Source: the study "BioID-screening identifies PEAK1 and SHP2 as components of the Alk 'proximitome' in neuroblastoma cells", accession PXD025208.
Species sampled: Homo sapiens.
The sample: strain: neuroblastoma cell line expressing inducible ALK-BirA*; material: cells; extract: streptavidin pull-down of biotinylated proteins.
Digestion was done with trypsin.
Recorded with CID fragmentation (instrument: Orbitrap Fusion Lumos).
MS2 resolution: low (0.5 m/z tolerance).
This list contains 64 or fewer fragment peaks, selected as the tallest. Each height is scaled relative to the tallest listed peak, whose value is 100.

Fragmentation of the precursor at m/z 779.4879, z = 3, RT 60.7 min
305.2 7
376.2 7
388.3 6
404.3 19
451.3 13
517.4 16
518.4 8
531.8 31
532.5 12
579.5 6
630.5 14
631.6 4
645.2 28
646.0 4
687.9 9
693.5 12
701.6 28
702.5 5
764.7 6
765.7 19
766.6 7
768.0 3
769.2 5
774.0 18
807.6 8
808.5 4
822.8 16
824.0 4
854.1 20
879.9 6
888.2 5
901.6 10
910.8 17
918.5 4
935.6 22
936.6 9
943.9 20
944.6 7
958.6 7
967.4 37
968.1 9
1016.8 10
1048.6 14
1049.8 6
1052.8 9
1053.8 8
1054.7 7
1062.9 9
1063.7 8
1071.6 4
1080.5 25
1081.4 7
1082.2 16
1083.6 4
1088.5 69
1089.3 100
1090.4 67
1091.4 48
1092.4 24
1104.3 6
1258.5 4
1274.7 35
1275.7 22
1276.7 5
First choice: [TMTpro]-VLIK[TMTpro]PEIQNNQK[TMTpro]
Estimated probability: 0.99
Monoisotopic mass: 2335.4409 Da
Explained intensity: 45%
Backbone bonds with an ion: 10 of 11
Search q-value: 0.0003
Protein: Pleckstrin homology domain-containing family A member 5 (PLEKHA5, Q9HAU0)
Location: 298-309
Species: Homo sapiens
Precursor neutral mass: 2335.442 Da
What each peak is: 376.2 = a1 | 404.3 = b1 | 451.3 = y1 | 517.4 = b2 | 531.8 = b4(2+) | 579.5 = y2 | 630.5 = b3 | 631.6 = b3+i | 645.2 = b6(2+) or y11(3+) | 693.5 = y3 | 701.6 = b7(2+) | 765.7 = b8(2+) | 807.6 = y4 | 808.5 = y4+i | 822.8 = b9(2+) | 854.1 = y9(2+) | 901.6 = y10-H2O(2+) | 910.8 = y10(2+) | 918.5 = y5-NH3 | 935.6 = y5 | 936.6 = y5+i | 943.9 = b11(2+) | 967.4 = y11(2+) | 1048.6 = y6 | 1049.8 = y6+i | 1062.9 = b4 | 1274.7 = y8 | 1275.7 = y8+i